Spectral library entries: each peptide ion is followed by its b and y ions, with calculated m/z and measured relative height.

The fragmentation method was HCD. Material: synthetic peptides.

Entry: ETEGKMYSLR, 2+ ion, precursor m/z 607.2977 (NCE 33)
  669.339;100 "y5"
  854.455;59 "y7"
  538.298;53 "y4"
  542.776;32 "y9^2"
  983.498;32 "y8"
  175.119;29 "y1"
  375.235;26 "y3"
  427.731;23 "y7^2"
  492.253;18 "y8^2"
  797.434;17 "y6"
  231.098;12 "b2"
  399.221;6 "y6^2"
  288.203;4 "y2"
  360.140;3 "b3"
  676.297;3 "b6"
  1084.546;3 "y9"
  545.257;1 "b5"

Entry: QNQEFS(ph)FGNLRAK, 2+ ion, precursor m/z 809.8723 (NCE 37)
  658.399;100 "y6"
  805.468;53 "y7"
  243.109;52 "b2"
  147.113;48 "y1"
  374.251;22 "y3"
  371.167;19 "b3"
  601.378;19 "y5"
  487.335;16 "y4"
  218.150;11 "y2"

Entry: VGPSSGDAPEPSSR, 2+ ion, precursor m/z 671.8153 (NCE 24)
  593.770;100 "y12^2"
  622.281;40 "y13^2"
  446.236;18 "y4"
  743.368;14 "y7"
  915.417;14 "y9"
  671.299;12 "b8"
  1002.449;10 "y10"
  600.262;7 "b7"
  897.395;6 "b10"
  858.395;5 "y8"
  428.214;4 "b5"
  1089.481;4 "y11"
  341.182;3 "b4"
  157.097;2 "b2"
  485.235;2 "b6"
  254.150;1 "b3"
  575.278;1 "y5"
  1186.533;1 "y12"

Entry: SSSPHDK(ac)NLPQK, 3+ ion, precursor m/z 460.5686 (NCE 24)
  603.317;100 "y10^2"
  511.275;68 "y8^2"
  646.833;61 "y11^2"
  559.801;59 "y9^2"
  372.224;31 "y3"
  175.071;26 "b2"
  884.484;6 "y7"
  147.113;5 "y1"
  1021.543;4 "y8"
  485.308;3 "y4"
  599.351;3 "y5"
  769.457;3 "y6"
  895.390;3 "b8"
  448.199;2 "b8^2"
  1008.474;1 "b9"

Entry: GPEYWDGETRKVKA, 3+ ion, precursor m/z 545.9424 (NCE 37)
  155.081;100 "b2"
  595.320;64 "y10^2"
  1003.553;60 "y9"
  676.852;54 "y11^2"
  284.124;53 "b3"
  218.150;52 "y2"
  888.526;42 "y8"
  444.767;40 "y8^2"
  502.280;37 "y9^2"
  741.373;25 "y12^2"
  702.462;20 "y6"
  1189.632;12 "y10"

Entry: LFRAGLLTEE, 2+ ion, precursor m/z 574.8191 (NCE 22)
  771.488;100 "b7"
  872.535;86 "b8"
  501.293;77 "b9^2"
  378.151;66 "y3"
  148.060;60 "y1"
  277.103;53 "y2"
  1001.578;49 "b9"
  658.404;33 "b6"
  436.771;24 "b8^2"
  491.235;20 "y4"
  888.479;18 "y8"
  417.261;15 "b3"
  261.160;8 "b2"
  545.319;6 "b5"
  732.377;6 "y7"
  386.247;5 "b7^2"
  488.298;5 "b4"
  444.743;4 "y8^2"
  1035.547;4 "y9"
  518.277;2 "y9^2"
  604.319;2 "y5"
  661.340;2 "y6"

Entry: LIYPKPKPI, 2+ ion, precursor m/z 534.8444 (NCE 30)
  679.450;100 "y6"
  421.760;92 "y7^2"
  842.513;85 "y7"
  227.175;78 "b2"
  229.155;48 "y2"
  454.302;26 "y4"
  340.229;17 "y6^2"
  478.302;17 "y8^2"
  840.534;16 "b7"
  390.239;13 "b3"
  582.397;12 "y5"
  955.598;7 "y8"
  291.702;5 "y5^2"
  132.102;4 "y1"
  615.386;4 "b5"
  469.297;3 "b8^2"

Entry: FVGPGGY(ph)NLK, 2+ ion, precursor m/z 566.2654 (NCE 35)
  414.686;100 "y7^2"
  731.312;100 "y6"
  885.387;82 "y8"
  828.365;28 "y7"
  247.144;26 "b2"
  147.113;23 "y1"
  443.197;23 "y8^2"
  674.291;20 "y5"
  374.240;9 "y3"
  260.197;7 "y2"
  304.166;7 "b3"
  617.269;7 "y4"
  984.455;4 "y9"
  366.160;2 "y6^2"

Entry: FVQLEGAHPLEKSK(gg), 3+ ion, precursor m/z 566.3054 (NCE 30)
  725.886;100 "y12^2"
  661.857;78 "y11^2"
  815.462;64 "y6"
  605.325;58 "y4"
  247.144;29 "b2"
  540.793;29 "y9^2"
  775.420;26 "y13^2"
  408.235;18 "y6^2"
  375.203;12 "b3"
  952.521;12 "y7"
  476.764;11 "y7^2"
  261.156;8 "y1"
  476.283;8 "y3"
  675.364;8 "b12^2"
  1080.580;8 "y9"
  1209.622;6 "y10"
  718.880;4 "b13^2"
  131.081;3 "y1^2"

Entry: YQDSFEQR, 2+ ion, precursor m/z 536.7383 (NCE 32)
  781.348;100 "y6"
  666.321;35 "y5"
  303.178;22 "y2"
  909.406;17 "y7"
  292.129;15 "b2"
  175.119;12 "y1"
  579.289;12 "y4"
  432.220;10 "y3"
  407.156;4 "b3"

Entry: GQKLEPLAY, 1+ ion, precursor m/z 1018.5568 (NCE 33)
  556.309;100 "b5"
  427.266;61 "b4"
  463.255;43 "y4"
  837.483;21 "b8"
  186.087;17 "b2"
  314.182;15 "b3"
  766.446;11 "b7"
  253.118;10 "y2"
  833.477;8 "y7"
  592.298;6 "y5"
  653.362;5 "b6"
  182.081;4 "y1"
  366.202;4 "y3"

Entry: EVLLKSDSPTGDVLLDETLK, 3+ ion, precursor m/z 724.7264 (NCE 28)
  831.482;100 "y7"
  718.398;86 "y6"
  605.314;42 "y5"
  229.118;25 "b2"
  972.530;22 "y18^2"
  1102.599;22 "y10"
  621.814;18 "b12^2"
  1242.621;18 "b12"
  930.551;17 "y8"
  342.202;16 "b3"
  872.472;14 "b8"
  490.287;12 "y4"
  650.853;12 "y12^2"
  1045.578;9 "y9"
  859.446;8 "y16^2"
  147.113;7 "y1"
  361.245;7 "y3"
  671.348;7 "b13^2"
  915.988;7 "y17^2"
  1203.647;7 "y11"
  260.197;5 "y2"
  416.245;5 "y7^2"
  455.286;5 "b4"
  1341.690;5 "b13"
  785.440;4 "b7"
  694.369;3 "y13^2"
  727.891;2 "b14^2"
  1300.699;2 "y12"
  465.779;1 "y8^2"
  583.381;1 "b5"
  670.413;1 "b6"
  956.991;1 "b18^2"
  1070.573;1 "b10"

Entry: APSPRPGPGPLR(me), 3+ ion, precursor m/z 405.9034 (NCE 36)
  524.307;100 "y10^2"
  480.791;81 "y9^2"
  707.420;49 "y7"
  189.135;30 "y1"
  572.833;21 "y11^2"
  169.097;8 "b2"
  302.219;7 "y2"
  399.271;6 "y3"
  432.264;6 "y8^2"
  456.293;6 "y4"
  354.214;5 "y7^2"
  553.346;5 "y5"
  610.367;5 "y6"
  277.176;3 "y5^2"
  200.139;1 "y3^2"
  256.129;1 "b3"